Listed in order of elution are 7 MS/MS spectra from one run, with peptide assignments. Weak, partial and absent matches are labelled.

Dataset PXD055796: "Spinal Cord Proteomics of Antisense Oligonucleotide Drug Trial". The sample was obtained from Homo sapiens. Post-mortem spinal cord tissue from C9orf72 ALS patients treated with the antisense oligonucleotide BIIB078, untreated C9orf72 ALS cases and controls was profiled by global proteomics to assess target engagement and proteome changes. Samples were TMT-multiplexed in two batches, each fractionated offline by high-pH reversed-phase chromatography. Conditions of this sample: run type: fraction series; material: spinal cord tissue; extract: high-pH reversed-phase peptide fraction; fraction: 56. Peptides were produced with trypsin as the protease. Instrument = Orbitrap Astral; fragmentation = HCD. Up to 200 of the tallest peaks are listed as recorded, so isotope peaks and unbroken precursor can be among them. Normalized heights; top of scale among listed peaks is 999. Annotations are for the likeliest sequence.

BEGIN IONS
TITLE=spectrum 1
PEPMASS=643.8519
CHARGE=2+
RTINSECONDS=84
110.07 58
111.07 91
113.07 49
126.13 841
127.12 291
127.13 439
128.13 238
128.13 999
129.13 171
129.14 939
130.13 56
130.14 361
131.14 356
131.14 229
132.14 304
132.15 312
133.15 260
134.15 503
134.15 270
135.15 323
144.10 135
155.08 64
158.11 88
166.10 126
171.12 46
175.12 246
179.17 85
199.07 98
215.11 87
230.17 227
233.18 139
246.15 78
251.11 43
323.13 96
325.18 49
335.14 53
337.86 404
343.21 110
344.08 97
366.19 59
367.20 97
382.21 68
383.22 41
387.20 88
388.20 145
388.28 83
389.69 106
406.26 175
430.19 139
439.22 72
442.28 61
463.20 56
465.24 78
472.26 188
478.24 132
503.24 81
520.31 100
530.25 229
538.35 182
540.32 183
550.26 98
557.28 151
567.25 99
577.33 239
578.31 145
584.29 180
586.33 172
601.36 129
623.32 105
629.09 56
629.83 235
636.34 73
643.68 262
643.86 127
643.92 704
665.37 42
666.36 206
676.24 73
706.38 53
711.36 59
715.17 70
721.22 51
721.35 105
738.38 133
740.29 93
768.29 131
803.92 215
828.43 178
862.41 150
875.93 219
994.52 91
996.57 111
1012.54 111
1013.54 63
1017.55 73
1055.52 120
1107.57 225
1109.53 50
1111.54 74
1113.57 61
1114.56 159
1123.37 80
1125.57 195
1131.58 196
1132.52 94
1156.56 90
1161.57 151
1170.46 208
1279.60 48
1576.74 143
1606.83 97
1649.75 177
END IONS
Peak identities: none made
Matches: not identified

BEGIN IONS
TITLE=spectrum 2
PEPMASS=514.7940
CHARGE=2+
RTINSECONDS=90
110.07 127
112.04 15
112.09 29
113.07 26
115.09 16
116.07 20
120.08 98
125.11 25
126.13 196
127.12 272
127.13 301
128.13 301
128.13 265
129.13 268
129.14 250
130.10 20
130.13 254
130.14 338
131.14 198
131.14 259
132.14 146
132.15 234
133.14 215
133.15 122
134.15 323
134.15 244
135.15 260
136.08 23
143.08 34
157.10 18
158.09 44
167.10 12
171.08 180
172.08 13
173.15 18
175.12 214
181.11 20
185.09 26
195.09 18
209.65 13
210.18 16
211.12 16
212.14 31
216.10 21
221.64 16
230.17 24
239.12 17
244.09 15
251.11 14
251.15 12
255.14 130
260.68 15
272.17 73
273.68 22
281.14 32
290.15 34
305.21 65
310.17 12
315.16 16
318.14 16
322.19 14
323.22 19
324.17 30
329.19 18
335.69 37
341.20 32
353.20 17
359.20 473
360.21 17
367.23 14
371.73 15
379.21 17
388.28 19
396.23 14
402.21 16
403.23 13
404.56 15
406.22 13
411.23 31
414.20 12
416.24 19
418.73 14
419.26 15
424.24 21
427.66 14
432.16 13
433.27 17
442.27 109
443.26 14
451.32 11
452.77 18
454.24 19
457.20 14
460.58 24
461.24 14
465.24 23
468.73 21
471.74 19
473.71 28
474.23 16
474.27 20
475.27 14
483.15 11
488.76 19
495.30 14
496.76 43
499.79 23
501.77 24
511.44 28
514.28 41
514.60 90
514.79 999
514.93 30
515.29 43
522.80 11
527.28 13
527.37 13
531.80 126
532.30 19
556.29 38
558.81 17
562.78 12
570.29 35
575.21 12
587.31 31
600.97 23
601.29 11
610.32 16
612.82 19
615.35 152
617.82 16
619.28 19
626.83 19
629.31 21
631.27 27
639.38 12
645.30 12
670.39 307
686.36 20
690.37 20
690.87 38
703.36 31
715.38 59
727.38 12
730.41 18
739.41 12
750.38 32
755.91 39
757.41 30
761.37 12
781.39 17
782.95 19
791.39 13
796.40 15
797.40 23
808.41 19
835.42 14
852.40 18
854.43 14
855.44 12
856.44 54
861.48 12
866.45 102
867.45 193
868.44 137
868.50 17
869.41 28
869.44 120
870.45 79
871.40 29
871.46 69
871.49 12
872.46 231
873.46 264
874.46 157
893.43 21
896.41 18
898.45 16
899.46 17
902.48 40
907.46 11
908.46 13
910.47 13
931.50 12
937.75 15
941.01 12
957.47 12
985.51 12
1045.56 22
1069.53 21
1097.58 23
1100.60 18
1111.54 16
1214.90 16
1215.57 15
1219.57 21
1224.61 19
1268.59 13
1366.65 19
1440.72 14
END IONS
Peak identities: none made
Matches: no reliable match

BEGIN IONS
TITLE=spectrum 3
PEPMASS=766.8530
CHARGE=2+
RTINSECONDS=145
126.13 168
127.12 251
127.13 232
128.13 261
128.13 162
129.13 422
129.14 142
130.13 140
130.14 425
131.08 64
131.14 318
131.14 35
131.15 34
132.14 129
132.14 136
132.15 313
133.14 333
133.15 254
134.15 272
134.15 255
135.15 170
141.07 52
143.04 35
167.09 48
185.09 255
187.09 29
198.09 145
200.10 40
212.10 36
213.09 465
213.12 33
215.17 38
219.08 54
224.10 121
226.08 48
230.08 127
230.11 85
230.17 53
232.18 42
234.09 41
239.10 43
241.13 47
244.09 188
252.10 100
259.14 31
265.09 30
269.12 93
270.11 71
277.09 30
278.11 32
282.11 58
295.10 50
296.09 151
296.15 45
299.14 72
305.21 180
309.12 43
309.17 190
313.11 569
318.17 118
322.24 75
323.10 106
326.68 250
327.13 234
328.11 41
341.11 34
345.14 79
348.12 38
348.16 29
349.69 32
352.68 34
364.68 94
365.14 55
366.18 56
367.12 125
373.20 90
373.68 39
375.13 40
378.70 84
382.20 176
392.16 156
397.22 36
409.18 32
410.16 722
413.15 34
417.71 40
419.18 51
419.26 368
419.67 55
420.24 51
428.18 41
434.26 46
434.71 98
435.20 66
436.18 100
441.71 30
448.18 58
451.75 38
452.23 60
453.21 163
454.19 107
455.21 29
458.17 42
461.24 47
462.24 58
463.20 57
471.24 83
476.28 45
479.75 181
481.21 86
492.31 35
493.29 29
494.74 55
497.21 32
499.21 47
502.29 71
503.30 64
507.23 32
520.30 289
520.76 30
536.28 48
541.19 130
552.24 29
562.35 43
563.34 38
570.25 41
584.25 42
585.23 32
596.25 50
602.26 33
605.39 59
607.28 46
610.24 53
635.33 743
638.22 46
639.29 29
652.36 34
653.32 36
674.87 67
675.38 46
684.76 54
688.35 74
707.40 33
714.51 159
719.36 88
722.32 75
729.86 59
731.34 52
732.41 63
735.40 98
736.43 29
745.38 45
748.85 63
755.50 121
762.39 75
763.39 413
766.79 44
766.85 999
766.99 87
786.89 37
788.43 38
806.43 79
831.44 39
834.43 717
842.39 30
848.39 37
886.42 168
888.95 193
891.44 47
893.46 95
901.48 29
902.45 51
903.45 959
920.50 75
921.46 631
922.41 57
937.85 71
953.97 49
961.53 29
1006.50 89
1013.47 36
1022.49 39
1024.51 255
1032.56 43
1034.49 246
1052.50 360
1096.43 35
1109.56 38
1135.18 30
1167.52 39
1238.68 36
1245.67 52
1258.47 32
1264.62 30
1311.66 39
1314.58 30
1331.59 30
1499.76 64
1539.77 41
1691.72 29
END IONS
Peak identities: none made
Matches: unknown

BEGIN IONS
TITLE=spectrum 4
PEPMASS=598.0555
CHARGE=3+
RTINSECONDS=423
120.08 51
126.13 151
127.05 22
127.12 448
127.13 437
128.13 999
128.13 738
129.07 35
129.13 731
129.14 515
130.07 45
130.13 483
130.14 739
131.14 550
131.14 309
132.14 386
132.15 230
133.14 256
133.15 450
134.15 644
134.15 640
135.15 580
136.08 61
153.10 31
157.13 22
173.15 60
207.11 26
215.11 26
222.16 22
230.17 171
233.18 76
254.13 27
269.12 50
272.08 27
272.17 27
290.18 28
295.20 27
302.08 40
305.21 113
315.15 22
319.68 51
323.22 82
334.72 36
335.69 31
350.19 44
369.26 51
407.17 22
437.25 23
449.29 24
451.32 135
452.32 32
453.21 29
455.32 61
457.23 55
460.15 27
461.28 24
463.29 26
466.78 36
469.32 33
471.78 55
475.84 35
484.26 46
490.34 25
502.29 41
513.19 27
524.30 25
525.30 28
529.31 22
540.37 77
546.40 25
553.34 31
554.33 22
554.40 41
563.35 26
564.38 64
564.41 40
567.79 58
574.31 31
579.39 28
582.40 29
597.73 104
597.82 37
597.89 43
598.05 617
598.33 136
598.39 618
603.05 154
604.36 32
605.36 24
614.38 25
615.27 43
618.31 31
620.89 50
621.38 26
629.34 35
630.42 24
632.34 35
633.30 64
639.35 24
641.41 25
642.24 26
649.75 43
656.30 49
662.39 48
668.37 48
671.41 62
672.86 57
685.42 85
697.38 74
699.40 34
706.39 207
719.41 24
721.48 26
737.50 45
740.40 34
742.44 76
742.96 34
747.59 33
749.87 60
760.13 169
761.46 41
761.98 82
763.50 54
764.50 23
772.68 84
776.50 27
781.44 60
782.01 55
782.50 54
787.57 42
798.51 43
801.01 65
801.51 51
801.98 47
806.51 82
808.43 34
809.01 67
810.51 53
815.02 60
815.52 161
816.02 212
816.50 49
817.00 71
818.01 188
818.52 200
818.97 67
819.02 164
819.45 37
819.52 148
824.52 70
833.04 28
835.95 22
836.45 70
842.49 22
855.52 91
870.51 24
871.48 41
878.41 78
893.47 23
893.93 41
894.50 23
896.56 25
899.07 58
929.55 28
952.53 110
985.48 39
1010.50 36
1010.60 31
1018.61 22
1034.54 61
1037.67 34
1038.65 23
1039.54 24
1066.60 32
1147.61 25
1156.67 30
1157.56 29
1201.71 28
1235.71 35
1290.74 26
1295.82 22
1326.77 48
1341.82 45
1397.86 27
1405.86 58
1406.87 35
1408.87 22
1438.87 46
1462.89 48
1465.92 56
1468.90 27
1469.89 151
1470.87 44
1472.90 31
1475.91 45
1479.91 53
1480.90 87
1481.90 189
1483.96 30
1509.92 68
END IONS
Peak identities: 451.32 = y1 +K[+304.2071], 564.41 = y2 +L, 855.52 = y4 +YQ, 471.78 = y5++ +S, 737.50 = b1 +[+304.2071]-K[+304.2071], 369.26 = b1++, 469.32 = b3++ +IS, 1341.82 = b6 +YQL, 671.41 = b6++, 598.05 = prec+++, 136.08 = imm(Y), 305.21 = whole tag, 126.13 = reporter, 127.12 = reporter, 127.13 = reporter, 128.13 = reporter, 128.13 = reporter, 129.13 = reporter, 129.14 = reporter, 130.13 = reporter, 130.14 = reporter, 131.14 = reporter, 131.14 = reporter, 132.14 = reporter, 132.15 = reporter, 133.14 = reporter, 133.15 = reporter, 134.15 = reporter, 134.15 = reporter, 135.15 = reporter, 452.32 = y1 isotope, 598.39 = prec+++ isotope
Matches:
- [+304.2071]-K[+304.2071]ISYQLK[+304.2071] (confidence 0.25)

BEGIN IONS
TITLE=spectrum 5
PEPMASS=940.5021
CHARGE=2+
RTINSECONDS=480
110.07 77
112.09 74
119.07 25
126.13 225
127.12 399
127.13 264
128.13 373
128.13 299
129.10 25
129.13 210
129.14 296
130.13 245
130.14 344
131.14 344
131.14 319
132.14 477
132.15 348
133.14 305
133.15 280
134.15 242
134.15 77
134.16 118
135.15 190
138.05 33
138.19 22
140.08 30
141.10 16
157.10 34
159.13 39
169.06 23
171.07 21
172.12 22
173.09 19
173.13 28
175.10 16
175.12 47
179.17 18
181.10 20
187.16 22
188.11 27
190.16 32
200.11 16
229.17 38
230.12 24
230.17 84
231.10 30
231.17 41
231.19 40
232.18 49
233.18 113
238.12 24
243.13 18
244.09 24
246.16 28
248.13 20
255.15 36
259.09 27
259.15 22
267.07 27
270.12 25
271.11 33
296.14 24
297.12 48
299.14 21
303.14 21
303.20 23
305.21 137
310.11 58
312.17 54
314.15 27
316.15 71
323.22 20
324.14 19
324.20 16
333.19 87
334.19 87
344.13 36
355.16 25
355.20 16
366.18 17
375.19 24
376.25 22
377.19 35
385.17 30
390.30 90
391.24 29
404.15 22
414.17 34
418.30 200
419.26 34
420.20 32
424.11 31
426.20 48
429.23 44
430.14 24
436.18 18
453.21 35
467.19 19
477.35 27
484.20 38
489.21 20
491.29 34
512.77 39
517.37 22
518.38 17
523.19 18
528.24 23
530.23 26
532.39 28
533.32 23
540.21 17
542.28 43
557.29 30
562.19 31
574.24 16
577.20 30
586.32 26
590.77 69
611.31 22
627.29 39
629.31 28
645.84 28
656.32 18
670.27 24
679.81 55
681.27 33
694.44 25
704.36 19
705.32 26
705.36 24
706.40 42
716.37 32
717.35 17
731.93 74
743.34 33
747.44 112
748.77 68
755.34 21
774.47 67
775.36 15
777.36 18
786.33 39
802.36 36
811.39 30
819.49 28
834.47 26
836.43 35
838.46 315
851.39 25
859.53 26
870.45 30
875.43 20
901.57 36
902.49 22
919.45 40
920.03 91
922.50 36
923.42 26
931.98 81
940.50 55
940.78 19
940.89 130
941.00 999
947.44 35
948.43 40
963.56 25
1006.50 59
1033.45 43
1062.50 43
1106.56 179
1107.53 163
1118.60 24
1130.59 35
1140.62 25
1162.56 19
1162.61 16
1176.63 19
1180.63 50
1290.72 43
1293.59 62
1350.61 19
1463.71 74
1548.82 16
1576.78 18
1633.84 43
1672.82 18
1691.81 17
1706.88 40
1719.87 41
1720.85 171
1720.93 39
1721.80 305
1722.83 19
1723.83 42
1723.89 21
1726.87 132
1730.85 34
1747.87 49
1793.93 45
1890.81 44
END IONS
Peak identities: none made
Matches: no reliable match

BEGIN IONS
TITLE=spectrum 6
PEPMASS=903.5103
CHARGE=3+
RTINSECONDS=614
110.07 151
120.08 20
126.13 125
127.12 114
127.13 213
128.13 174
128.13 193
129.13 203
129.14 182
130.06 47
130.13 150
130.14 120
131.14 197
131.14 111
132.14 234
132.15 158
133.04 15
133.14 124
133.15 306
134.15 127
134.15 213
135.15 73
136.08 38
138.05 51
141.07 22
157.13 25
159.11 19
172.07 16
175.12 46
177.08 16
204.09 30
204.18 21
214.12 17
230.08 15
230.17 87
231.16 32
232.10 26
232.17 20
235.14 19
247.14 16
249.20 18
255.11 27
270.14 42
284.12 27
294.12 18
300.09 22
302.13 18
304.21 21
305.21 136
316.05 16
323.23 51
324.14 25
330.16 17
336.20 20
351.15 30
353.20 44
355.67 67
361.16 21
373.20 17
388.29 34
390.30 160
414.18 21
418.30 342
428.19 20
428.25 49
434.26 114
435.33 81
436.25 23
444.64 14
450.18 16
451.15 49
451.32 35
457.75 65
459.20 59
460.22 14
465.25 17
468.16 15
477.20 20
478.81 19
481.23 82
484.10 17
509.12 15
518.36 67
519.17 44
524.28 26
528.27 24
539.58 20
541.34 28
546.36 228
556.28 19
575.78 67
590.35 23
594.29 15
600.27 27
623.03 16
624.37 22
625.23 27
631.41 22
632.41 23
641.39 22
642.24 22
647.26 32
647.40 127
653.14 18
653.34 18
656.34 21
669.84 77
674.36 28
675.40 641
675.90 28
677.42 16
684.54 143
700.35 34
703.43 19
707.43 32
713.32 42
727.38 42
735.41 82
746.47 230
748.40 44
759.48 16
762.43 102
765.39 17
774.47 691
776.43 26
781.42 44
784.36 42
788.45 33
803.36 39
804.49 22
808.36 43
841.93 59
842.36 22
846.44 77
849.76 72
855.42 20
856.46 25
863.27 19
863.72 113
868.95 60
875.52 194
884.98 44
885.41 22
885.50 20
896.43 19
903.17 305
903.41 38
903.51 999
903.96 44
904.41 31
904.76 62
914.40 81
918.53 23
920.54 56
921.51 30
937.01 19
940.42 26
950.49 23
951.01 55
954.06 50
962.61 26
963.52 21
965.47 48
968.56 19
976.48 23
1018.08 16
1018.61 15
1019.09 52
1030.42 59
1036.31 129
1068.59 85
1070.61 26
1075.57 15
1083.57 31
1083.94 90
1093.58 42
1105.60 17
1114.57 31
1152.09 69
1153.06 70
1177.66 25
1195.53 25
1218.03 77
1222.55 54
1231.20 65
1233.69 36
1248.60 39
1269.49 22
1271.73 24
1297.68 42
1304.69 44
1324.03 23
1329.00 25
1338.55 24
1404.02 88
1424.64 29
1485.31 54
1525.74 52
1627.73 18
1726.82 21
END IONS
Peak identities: none made
Matches: not identified

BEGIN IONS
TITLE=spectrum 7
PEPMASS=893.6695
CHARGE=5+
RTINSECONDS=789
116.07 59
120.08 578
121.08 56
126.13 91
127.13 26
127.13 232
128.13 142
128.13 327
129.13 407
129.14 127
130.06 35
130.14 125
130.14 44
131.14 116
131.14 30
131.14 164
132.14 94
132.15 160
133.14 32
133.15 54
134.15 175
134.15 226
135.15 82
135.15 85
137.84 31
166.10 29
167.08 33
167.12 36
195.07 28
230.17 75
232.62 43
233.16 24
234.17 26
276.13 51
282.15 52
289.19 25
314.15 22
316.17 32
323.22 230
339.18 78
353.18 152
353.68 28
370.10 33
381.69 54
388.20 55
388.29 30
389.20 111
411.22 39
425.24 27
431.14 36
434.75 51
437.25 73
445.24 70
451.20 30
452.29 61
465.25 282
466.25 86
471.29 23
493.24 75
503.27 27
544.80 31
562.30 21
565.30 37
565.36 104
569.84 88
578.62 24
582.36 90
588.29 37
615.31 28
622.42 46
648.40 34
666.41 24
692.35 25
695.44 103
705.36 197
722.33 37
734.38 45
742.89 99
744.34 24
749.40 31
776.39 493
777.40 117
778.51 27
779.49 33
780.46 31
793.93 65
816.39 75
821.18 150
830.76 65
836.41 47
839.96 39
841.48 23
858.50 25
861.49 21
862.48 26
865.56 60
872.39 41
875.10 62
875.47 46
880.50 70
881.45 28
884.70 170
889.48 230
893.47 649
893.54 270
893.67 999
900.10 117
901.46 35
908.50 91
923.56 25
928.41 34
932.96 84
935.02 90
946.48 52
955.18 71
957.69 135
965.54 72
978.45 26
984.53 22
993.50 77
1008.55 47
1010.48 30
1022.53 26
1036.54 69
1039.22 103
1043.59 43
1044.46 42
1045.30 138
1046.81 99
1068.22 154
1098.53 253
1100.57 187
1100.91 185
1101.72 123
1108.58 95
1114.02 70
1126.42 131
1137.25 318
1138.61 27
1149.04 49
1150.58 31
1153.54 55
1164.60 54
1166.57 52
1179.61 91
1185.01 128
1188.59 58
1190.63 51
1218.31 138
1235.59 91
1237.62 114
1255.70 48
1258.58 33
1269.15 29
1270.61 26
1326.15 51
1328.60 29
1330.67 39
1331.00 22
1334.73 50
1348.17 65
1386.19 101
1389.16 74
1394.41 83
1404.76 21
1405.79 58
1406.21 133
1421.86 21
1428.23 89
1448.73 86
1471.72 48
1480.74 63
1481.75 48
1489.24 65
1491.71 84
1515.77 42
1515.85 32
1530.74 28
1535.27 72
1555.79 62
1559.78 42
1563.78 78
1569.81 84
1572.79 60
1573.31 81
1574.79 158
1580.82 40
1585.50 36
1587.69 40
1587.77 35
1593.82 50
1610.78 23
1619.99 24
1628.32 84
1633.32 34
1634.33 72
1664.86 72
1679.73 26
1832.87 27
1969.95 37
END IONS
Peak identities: none made
Matches: no peptide assigned